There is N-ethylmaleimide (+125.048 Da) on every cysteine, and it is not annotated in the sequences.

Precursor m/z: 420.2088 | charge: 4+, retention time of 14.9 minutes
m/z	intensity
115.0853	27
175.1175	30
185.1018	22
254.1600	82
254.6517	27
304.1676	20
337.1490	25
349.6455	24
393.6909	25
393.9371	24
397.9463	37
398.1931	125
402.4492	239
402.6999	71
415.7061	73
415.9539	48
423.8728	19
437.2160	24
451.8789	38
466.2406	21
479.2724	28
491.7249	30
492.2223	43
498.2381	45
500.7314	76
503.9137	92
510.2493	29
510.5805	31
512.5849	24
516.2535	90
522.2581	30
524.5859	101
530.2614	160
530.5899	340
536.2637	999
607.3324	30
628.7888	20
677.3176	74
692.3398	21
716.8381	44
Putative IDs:
#1 APRPGQAQRPEGAYR and an aluminium ion in place of three protons (+23.958 Da), position not fixed by the fragments (fairly high)
Measured neutral mass: 1676.806 Da
Matched peaks: 175.12 = y1, 254.16 = internal PR, 304.17 = b6++, 349.65 = y6-H2O++, 402.45 = y14++++, 402.70 = y14++++ isotope, 415.71 = p-H2O++++, 415.95 = p-NH3++++, 423.87 = b12+++, 451.88 = y12+++, 466.24 = y4, 479.27 = b5, 491.72 = y8-H2O++, 492.22 = y8-NH3++, 500.73 = y8++, 503.91 = y13+++, 536.26 = y14+++, 607.33 = b6, 628.79 = y11++, 677.32 = y12++

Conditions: Species in the dataset: Yarrowia lipolytica and Rhodotorula toruloides. The sample: strain: IFO0880; material: cells; method: label-free data-dependent acquisition, Orbitrap Fusion Lumos. Digested with trypsin. Note that fragmentation was by HCD.